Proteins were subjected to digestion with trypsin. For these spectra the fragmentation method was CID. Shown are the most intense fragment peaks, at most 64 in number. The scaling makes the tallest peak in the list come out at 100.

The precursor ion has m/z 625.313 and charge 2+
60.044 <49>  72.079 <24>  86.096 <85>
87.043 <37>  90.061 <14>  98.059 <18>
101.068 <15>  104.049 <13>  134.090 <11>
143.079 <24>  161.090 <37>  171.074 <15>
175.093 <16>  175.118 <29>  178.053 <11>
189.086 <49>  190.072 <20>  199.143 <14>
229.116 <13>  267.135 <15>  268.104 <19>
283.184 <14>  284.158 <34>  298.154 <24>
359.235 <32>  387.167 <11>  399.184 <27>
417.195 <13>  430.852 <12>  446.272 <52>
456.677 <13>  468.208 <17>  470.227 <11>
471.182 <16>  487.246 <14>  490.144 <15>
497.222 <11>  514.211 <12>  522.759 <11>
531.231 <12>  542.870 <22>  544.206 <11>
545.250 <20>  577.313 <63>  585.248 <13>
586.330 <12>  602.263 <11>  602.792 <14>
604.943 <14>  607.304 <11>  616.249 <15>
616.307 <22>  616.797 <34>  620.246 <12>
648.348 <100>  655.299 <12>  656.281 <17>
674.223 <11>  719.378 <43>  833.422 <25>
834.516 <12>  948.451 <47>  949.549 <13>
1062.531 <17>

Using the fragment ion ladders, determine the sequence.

Precursor m/z 625.313, charge 2+, neutral mass 1248.611 Da.

y ions read from the C-terminal end; the starting point is water plus a proton (19.018):
y1 175.118: +156.100 = R
y3 359.235: +184.117 = a gap that could be A + L/I
y4 446.272: +87.037 = S
y5 577.313: +131.041 = M
y6 648.348: +71.035 = A
y7 719.378: +71.030 = A
y8 833.422: +114.044 = N
y9 948.451: +115.029 = D
Step from the last y ion to MH+: 301.17 = a gap (residues unknown)

Reading the b ions from the N-terminus, with a proton (1.007) as the start:
b2 189.086: +188.079 = a gap that could be G + M, or S + T
b4 417.195: +228.109 = a gap that could be D + L/I, or E + V, or M + P
b5 531.231: +114.036 = N
b6 602.263: +71.032 = A

Between the cleavages of b 189.086 and y 948.451, by the precursor mass: 113.09 = L/I

Partial sequence: <188.079>LDNAAMS<184.117>R. L is written for L/I.

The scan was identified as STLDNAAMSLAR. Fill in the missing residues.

Gap 188.079 -> ST (188.080)
Gap 184.117 -> LA (184.121)
The peptide's calculated mass is 1248.613 Da.

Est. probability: 0.99
Annotated peaks:
y_6 648.348
imm(L/I) 86.096
y_5 577.313
y_4 446.272
a_1 60.044
b_2 189.086
y_9 948.451
y_7 719.378
a_2 161.090
b_3-H2O 284.158
precursor-NH3^2 616.797
y_3 359.235
y_1 175.118
b_4-H2O 399.184
y_8 833.422
precursor-H2O^2 616.307
b_7-NH3 656.281
b_2-H2O 171.074
int. LD 229.116
b_6-NH3 585.248
imm(M) 104.049
b_4 417.195
b_5-NH3 514.211
b_7-H2O 655.299
b_5 531.231
y_10-NH3^2 522.759
b_6 602.263